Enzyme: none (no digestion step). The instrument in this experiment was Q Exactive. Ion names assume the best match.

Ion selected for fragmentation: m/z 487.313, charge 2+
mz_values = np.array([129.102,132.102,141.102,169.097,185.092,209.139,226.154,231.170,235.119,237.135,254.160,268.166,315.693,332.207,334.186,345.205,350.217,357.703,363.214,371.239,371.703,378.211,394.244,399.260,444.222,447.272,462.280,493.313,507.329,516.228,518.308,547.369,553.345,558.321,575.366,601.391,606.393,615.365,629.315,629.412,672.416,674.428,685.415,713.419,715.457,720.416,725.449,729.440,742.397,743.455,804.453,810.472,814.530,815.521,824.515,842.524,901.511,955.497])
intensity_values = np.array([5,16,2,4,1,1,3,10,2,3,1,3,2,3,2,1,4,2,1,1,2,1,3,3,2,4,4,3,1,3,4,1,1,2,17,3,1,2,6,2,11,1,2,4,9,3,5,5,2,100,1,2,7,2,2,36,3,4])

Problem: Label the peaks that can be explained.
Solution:
y1 132.10
y2 231.17
y4 399.26
b2 226.15
b3 363.21
b4 462.28
b5 575.37
b6 672.42
b7 743.46
b8 842.52
b3-H2O 345.21
b7-H2O 725.45
b8-H2O 824.52
a5 547.37
a7 715.46
a8 814.53
PA-CO internal 141.10
PA internal 169.10
HV-CO internal 209.14
PH internal 235.12
HV internal 237.14
PAV internal 268.17
PHV internal 334.19
HVL internal 350.22
PHVL internal 447.27
PHVLPA internal 615.37

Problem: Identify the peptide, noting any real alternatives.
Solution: KPHVLPAVL
Est. probability: 99%

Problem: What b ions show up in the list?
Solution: b2, b3, b4, b5, b6, b7 and b8.

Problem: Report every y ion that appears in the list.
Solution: y1, y2 and y4.

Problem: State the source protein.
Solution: Pyrroline-5-carboxylate reductase 3 (PYCR3, Q53H96), residues 77 to 85.

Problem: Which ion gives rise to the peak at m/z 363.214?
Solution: The signal at m/z 363.214 corresponds to b3, namely the first 3 residues (KPH), charge 1+.